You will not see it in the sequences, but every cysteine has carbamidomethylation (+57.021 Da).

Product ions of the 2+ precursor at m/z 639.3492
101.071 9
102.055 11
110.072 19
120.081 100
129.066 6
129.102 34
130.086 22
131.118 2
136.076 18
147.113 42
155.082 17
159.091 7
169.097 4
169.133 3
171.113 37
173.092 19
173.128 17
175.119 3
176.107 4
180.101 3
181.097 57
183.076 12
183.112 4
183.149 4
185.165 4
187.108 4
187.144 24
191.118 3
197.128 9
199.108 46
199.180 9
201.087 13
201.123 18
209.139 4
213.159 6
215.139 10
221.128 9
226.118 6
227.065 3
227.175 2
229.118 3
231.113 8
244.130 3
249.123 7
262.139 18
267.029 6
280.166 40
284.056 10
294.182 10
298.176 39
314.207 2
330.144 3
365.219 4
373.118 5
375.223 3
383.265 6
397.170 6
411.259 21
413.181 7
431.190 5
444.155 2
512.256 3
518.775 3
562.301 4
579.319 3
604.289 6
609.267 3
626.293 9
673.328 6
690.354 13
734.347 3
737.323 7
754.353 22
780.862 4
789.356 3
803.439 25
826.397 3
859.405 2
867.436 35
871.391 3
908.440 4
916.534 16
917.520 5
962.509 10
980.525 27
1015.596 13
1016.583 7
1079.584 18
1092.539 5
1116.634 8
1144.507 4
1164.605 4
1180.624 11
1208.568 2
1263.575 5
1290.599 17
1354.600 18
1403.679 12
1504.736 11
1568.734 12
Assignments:
immonium Q 101.071
immonium F 120.081
y(1)-H2O 129.102
y(1)-NH3 130.086
y(1) 147.113
a(2) 171.113
internal TV-CO 173.128
b(2)-H2O 181.097
internal TV-H2O 183.112
internal VL-CO 185.165
b(2) 199.108
internal LI-CO 199.180
internal TV 201.123
internal VL 213.159
internal LI 227.175
b(3)-H2O 280.166
y(2) 294.182
b(3) 298.176
internal TVL 314.207
y(3) 365.219
a(4) 383.265
b(4) 411.259
y(4) 512.256
y(5)-CH4SO 562.301
y(5)-NH3 609.267
y(5) 626.293
y(6)-CH4SO 690.354
y(6)-NH3 737.323
y(6) 754.353
y(7)-CH4SO 803.439
y(7) 867.436
y(8) 980.525
y(9)-CH4SO 1015.596
y(9) 1079.584
y(10)-CH4SO 1116.634
y(10) 1180.624
Peptide candidates:
1. PTVLIQNM[+15.9949]AFK [secure]
Formula: C58H96N14O16S
Theoretical neutral mass: 1276.6849 Da
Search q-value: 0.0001
Organism: Danio rerio
Neutral mass: 1276.684 Da

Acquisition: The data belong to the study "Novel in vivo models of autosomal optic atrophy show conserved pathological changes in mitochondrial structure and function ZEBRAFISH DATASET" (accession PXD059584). Species: Danio rerio. Recorded for this sample: material: larval heads. Proteolysis: trypsin. Recorded on Q Exactive. Fragment m/z values are singly charged equivalents where a charge could be assigned, and as recorded otherwise.